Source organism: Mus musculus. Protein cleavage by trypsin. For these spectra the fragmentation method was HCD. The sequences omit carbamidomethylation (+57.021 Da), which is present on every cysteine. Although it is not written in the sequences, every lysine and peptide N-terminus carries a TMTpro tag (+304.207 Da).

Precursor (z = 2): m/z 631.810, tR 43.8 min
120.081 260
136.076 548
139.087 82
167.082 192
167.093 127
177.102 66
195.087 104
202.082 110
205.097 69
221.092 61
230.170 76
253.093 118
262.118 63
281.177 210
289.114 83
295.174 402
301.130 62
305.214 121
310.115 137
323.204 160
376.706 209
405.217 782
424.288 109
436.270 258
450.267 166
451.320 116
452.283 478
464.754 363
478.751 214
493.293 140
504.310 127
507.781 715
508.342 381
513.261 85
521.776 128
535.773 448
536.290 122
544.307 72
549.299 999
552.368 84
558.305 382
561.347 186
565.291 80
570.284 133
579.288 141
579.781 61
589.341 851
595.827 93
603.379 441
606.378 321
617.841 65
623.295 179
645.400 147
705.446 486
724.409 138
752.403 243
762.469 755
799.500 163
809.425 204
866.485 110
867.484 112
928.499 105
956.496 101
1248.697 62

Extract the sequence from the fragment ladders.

The precursor appears at m/z 631.810 with charge 2+; its neutral mass is 1261.605 Da.

b ions in order from the N-terminus, measured from a proton (1.007):
b1 452.283: +451.276 = F with the terminal +304.21
b2 589.341: +137.058 = H
b3 752.403: +163.062 = Y
b4 809.425: +57.022 = G
b5 956.496: +147.071 = F
Mass difference, last b ion to MH+ minus H2O: 288.11 = possibly C(+57.02) + Q (order not shown)

What the steps support is FHYGF[288.11 Da]; they leave the rest open.

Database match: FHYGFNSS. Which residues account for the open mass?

NSS accounts for the 288.11 gap (calc. 288.107).
Its calculated mass is 1261.605 Da, and the precursor gives 1261.605.

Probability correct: 0.99
Peak annotations:
120.081	immonium F
136.076	immonium Y
289.114	y(3)-H2O
305.214	cleaved tag
405.217	b(4) 2+
424.288	a(1)
452.283	b(1)
478.751	b(5) 2+
535.773	b(6) 2+
561.347	a(2)
570.284	b(7)-H2O 2+
579.288	b(7) 2+
589.341	b(2)
623.295	p-NH3 2+
724.409	a(3)
752.403	b(3)
809.425	b(4)
928.499	a(5)
956.496	b(5)